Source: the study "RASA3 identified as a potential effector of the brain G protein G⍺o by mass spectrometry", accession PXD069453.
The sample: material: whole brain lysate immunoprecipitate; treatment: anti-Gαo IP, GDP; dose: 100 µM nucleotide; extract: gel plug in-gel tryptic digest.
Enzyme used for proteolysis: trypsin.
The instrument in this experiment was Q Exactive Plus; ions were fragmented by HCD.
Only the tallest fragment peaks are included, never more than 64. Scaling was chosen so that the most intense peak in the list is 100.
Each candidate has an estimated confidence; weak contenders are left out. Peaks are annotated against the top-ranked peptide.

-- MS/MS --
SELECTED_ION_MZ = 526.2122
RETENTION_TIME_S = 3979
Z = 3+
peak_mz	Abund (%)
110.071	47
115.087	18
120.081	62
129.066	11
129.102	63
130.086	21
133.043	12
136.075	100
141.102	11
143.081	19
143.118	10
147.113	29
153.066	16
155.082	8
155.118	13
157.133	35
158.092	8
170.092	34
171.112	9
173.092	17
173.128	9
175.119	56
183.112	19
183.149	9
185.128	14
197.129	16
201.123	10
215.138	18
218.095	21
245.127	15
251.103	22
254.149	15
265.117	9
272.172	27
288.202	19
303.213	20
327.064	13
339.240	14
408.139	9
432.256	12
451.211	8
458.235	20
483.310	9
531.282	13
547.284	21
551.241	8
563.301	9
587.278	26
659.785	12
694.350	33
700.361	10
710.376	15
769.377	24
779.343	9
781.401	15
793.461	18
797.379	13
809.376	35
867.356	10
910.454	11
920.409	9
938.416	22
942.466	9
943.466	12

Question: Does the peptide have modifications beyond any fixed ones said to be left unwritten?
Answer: No reportable modification.

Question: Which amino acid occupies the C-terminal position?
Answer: R (arginine).

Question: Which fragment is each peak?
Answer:
175.119: y1 +R
303.213: y2 +K
432.256: y3 +E
547.284: y4 +D
694.350: y5 +F
809.376: y6 +D
938.416: y7 +E
551.241: y8++ +Y
158.092: y1-NH3
920.409: y7-H2O
218.095: a2
408.139: int. DYE
120.081: immonium F
136.075: immonium Y

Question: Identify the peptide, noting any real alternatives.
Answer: NMDDYEDFDEKR
Probability correct: 0.99
Lower-ranked matches: none

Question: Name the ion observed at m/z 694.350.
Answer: Assignment for m/z 694.350: y5, i.e. the last 5 residues (FDEKR), charge 1+.

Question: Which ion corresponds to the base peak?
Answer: The peak at m/z 136.075 belongs to immonium Y, i.e. the immonium ion of tyrosine.

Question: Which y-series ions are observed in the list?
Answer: y1, y2, y3, y4, y5, y6, y7 and y8.

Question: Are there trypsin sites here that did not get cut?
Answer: Yes: after K11 (1 in all).